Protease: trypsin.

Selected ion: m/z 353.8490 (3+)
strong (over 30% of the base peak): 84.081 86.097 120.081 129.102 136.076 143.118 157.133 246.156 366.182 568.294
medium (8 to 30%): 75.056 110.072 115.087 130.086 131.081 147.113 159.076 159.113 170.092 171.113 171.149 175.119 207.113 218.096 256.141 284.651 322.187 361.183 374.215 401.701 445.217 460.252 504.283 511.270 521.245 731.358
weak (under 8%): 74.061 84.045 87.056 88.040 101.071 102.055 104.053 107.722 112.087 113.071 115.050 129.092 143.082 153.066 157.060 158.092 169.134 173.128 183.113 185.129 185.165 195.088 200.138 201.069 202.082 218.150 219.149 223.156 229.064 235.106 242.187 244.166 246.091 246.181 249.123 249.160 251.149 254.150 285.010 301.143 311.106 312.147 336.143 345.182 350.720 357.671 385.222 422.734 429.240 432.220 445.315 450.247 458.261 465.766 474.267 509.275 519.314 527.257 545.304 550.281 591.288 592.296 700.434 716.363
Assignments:
84.05 Imm-Q-NH3
86.10 Imm-L/I
101.07 Imm-Q
110.07 Imm-H
112.09 Imm-R-NH3
131.08 internal-SA-CO
136.08 Imm-Y
143.12 a2
158.09 y1-NH3
159.08 internal-SA
171.11 b2
175.12 y1
195.09 internal-GH
207.11 internal-AY-CO
235.11 internal-AY
246.16 y2
256.14 y4(2+)
284.65 y5(2+)
357.67 y6-NH3(2+)
366.18 y6(2+)
374.22 y3
401.70 y7(2+)
445.22 y8(2+)
511.27 y4
568.29 y5
731.36 y6
Best candidate: GISAYGHQAR
Probability correct: 99%
Competing matches: none in contention
Molecular formula: C45H70N16O14
Precursor mass error: -0.5 ppm
Explained intensity: 55%